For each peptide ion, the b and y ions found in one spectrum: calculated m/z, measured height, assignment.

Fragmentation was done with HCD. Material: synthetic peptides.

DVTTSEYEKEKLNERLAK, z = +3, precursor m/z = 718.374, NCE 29
147.113|21[y1+] 215.103|350[b2+] 316.150|93[b3+] 486.303|31[y8++] 487.335|31[y4+]
550.825|21[y9++] 614.872|51[y10++] 616.378|21[y5+] 679.394|41[y11++] 730.421|72[y6+]
760.925|144[y12++] 825.446|124[y13++] 843.505|62[y7+] 868.963|474[y14++] 919.486|484[y15++]
970.010|999[y16++] 971.600|41[y8+] 1004.005|10[b17++] 1100.642|41[y9+] 1228.737|21[y10+]

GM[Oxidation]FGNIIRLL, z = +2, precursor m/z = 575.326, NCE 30
132.102|20[y1+] 205.064|539[b2+] 245.186|60[y2+] 352.133|100[b3+] 401.287|350[y3+]
409.154|30[b4+] 453.237|50[b8++] 473.298|50[y8++] 509.779|20[b9++] 514.371|509[y4+]
523.197|20[b5+] 546.815|20[y9++] 627.455|240[y5+] 636.281|50[b6+] 741.498|230[y6+]
749.365|20[b7+] 798.520|599[y7+] 905.466|70[b8+] 945.588|999[y8+] 1018.550|20[b9+]

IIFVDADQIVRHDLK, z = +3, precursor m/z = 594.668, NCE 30
147.113|40[y1+] 227.175|200[b2+] 260.197|130[y2+] 374.244|30[b3+] 375.224|20[y3+]
504.801|40[y8++] 512.283|20[y4+] 562.315|10[y9++] 597.833|90[y10++] 655.347|210[y11++]
668.384|40[y5+] 704.881|210[y12++] 761.904|10[b13++] 767.452|40[y6+] 778.415|999[y13++]
834.957|120[y14++] 880.536|20[y7+] 1008.595|30[y8+] 1123.622|20[y9+] 1309.686|30[y11+]

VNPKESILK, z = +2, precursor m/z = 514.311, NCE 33
147.113|290[y1+] 214.119|310[b2+] 260.197|120[y2+] 359.229|50[y6++] 373.281|20[y3+]
407.755|859[y7++] 460.313|100[y4+] 464.777|250[y8++] 568.309|20[b5+] 589.356|250[y5+]
655.341|30[b6+] 717.451|210[y6+] 768.425|30[b7+] 814.503|999[y7+] 928.546|50[y8+]

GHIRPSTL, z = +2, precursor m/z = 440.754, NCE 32
132.102|110[y1+] 195.088|799[b2+] 233.150|80[y2+] 281.166|30[b5++] 308.172|70[b3+]
324.682|70[b6++] 375.206|60[b7++] 412.243|220[y7++] 417.234|100[y4+] 464.273|110[b4+]
573.336|400[y5+] 648.358|60[b6+] 686.420|999[y6+] 749.405|80[b7+]

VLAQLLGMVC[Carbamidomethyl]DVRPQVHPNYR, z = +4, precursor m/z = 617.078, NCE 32
175.119|40[y1+] 213.160|579[b2+] 275.143|40[y4++] 284.197|190[b3+] 343.672|30[y5++]
412.255|70[b4+] 422.567|40[y10+++] 452.225|30[y3+] 505.762|30[y8++] 514.253|30[y12+++]
525.340|50[b5+] 547.276|130[y13+++] 549.278|220[y4+] 583.812|60[y9++] 590.956|80[y14+++]
609.963|230[y15+++] 633.347|460[y10++] 638.424|10[b6+] 647.658|140[y16+++] 685.352|30[y17+++]
686.337|50[y5+] 690.860|120[y11++] 770.875|619[y12++] 785.405|20[y6+] 820.410|519[y13++]
885.930|140[y14++] 914.441|999[y15++] 970.983|350[y16++] 1010.517|50[y8+] 1027.525|210[y17++]

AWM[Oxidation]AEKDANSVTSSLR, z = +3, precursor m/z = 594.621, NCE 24
175.119|30[y1+] 258.124|250[b2+] 282.161|40[y5++] 331.695|10[y6++] 375.235|50[y3+]
405.159|90[b3+] 462.267|200[y4+] 476.196|30[b4+] 517.224|60[b9++] 560.740|160[b10++]
563.315|999[y5+] 605.239|60[b5+] 610.274|10[b11++] 653.833|50[y12++] 660.798|30[b12++]
662.383|150[y6+] 689.352|380[y13++] 704.314|30[b13++] 749.415|130[y7+] 762.870|699[y14++]
848.361|40[b7+] 863.458|40[y8+] 919.398|50[b8+] 1033.441|40[b9+] 1120.473|70[b10+]

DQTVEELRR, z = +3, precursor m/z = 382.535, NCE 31
175.119|200[y1+] 222.656|180[y3++] 244.093|100[b2+] 287.177|160[y4++] 331.220|10[y2+]
351.698|390[y5++] 401.233|430[y6++] 444.304|10[y3+] 451.756|999[y7++] 515.786|30[y8++]
573.347|10[y4+] 702.389|40[y5+]

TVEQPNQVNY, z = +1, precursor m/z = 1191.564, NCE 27
201.123|40[b2+] 296.124|20[y2+] 330.166|50[b3+] 458.225|110[b4+] 523.251|60[y4+]
555.277|10[b5+] 637.294|20[y5+] 669.320|70[b6+] 734.347|999[y6+] 797.379|190[b7+]
862.405|90[y7+] 896.447|260[b8+] 991.448|30[y8+] 1010.490|40[b9+]

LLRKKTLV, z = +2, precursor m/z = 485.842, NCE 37
118.086|150[y1+] 227.175|130[b2+] 231.170|410[y2+] 320.237|519[b5++] 370.761|340[b6++]
383.277|380[b3+] 427.303|719[b7++] 429.300|50[y7++] 511.371|340[b4+] 639.466|999[b5+]
740.514|410[b6+] 744.509|150[y6+] 853.598|60[b7+] 857.593|150[y7+]

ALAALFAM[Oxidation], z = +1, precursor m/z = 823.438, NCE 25
166.053|70[y1+] 237.090|130[y2+] 256.166|60[b3+] 327.203|330[b4+] 384.159|719[y3+]
440.287|569[b5+] 497.243|340[y4+] 568.280|250[y5+] 587.355|999[b6+] 639.317|170[y6+]
658.392|649[b7+]